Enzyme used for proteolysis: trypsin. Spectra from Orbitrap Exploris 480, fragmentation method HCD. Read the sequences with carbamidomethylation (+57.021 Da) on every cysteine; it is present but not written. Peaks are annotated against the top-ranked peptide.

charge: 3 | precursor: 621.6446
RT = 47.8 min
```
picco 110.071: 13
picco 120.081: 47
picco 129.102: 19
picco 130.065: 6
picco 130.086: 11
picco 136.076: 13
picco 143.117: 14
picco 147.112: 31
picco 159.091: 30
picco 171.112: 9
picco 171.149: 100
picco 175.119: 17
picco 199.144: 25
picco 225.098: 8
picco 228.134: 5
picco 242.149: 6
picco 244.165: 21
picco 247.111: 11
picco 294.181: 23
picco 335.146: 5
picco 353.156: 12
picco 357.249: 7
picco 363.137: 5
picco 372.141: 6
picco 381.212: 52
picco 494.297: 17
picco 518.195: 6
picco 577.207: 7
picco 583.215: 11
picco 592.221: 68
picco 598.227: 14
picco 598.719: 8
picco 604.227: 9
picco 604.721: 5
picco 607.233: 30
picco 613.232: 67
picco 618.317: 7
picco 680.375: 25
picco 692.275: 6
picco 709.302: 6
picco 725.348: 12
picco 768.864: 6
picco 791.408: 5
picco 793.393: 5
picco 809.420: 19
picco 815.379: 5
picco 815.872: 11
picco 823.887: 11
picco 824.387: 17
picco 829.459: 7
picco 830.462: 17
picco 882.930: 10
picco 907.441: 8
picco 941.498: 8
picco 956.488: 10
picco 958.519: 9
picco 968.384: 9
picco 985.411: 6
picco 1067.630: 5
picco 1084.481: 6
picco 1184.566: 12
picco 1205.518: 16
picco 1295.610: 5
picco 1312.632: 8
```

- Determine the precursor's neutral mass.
  1861.912 Da [(m/z − 1.00728) × 3].

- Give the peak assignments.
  {"147.112": "y1 +K", "294.181": "y2 +F", "381.212": "y3 +S", "494.297": "y4 +I", "680.375": "y5 +W", "809.420": "y6 +E", "956.488": "y7 +F", "1184.566": "y9 +NN", "1312.632": "y10 +Q", "725.348": "y11 2+ +H", "768.864": "y12 2+ +S", "199.144": "b2 +VV", "793.393": "b7", "907.441": "b8 +N", "129.102": "y1-H2O", "130.086": "y1-NH3", "791.408": "y6-H2O", "1295.610": "y10-NH3", "823.887": "y13-H2O 2+", "824.387": "y13-NH3 2+", "171.149": "a2", "225.098": "int(SH)", "228.134": "int(VQ)", "335.146": "int(QSH-H2O)", "353.156": "int(QSH)", "110.071": "Imm-H", "120.081": "Imm-F", "159.091": "Imm-W"}

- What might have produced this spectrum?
  VVQSHQNNFEWISFK - 99%

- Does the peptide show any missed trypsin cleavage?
  Missed cleavages: none.

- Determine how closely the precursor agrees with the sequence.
  The theoretical m/z is 621.6443, which gives an error of +0.4 ppm.